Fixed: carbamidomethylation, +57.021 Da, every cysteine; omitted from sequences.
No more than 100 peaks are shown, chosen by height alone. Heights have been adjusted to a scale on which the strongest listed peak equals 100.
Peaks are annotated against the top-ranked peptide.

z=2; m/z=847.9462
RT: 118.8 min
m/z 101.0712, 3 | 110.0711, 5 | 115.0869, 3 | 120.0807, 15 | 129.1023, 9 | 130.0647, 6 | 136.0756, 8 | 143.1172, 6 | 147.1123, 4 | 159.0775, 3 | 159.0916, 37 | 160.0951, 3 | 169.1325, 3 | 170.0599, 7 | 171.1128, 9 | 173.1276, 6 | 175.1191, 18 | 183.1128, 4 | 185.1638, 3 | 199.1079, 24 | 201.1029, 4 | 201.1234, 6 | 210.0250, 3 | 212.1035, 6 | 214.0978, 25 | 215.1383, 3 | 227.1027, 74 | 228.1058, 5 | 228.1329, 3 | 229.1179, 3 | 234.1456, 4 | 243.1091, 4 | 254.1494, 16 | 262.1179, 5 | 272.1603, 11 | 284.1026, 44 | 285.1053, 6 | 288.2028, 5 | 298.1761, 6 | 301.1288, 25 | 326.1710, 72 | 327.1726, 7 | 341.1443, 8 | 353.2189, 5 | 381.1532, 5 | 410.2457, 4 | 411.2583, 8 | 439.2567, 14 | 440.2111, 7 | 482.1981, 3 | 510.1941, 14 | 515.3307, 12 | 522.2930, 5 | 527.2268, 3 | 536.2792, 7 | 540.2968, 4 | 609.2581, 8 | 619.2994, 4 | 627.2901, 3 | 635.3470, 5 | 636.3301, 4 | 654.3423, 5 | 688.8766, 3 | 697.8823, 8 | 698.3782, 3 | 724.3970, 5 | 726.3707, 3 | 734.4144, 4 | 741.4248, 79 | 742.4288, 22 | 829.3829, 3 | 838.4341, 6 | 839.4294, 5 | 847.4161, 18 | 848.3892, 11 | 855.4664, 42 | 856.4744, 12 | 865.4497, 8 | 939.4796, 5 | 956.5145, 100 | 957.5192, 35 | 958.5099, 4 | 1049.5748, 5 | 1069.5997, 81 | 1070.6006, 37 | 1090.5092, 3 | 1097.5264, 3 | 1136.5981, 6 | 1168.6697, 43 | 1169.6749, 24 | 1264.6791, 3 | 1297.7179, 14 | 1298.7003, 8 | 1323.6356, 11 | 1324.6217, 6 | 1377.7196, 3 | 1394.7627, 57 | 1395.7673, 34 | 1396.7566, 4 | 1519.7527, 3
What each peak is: 159.0916 (immonium W), 160.0951 (immonium W M+1), 175.1191 (y1), 199.1079 (internal PE-CO), 201.1234 (internal EV-CO), 212.1035 (internal NP), 215.1383 (internal IT), 227.1027 (internal PE), 228.1058 (internal PE M+1), 228.1329 (internal NI), 229.1179 (internal EV), 284.1026 (b2-NH3), 285.1053 (b2-NH3 M+1), 288.2028 (y2), 301.1288 (b2), 326.1710 (internal PEV), 327.1726 (internal PEV M+1), 341.1443 (internal NPE), 381.1532 (b3-NH3), 439.2567 (internal PEVI), 440.2111 (internal NPEV), 510.1941 (b4-NH3), 515.3307 (y4), 527.2268 (b4), 654.3423 (internal PEVITN), 688.8766 (y12-H2O 2+), 697.8823 (y12 2+), 698.3782 (y12 2+ M+1), 724.3970 (y6-NH3), 741.4248 (y6), 742.4288 (y6 M+1), 838.4341 (y7-NH3), 855.4664 (y7), 856.4744 (y7 M+1), 939.4796 (y8-NH3), 956.5145 (y8), 957.5192 (y8 M+1), 1069.5997 (y9), 1070.6006 (y9 M+1), 1168.6697 (y10), 1169.6749 (y10 M+1), 1297.7179 (y11), 1394.7627 (y12), 1395.7673 (y12 M+1)
Proposed sequence: WNPEVITNPENIIR, 99%
Modifications: none; Theoretical neutral mass: 1693.8788 Da; Intensity explained: 75%; Bond coverage: 10 of 13; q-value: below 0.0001; Source protein: Staphylococcal nuclease domain-containing protein 1 (DPMN_051193, A0A9D4CJC2); Location: 157-170; Observed mass: 1693.878 Da; Stretches of unproven order: W1-N2, P9-E10, N11-I12

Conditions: The sample originates from Dreissena rostriformis bugensis. The protease here was trypsin. The mass spectrometer used for acquisition was Q Exactive HF-X.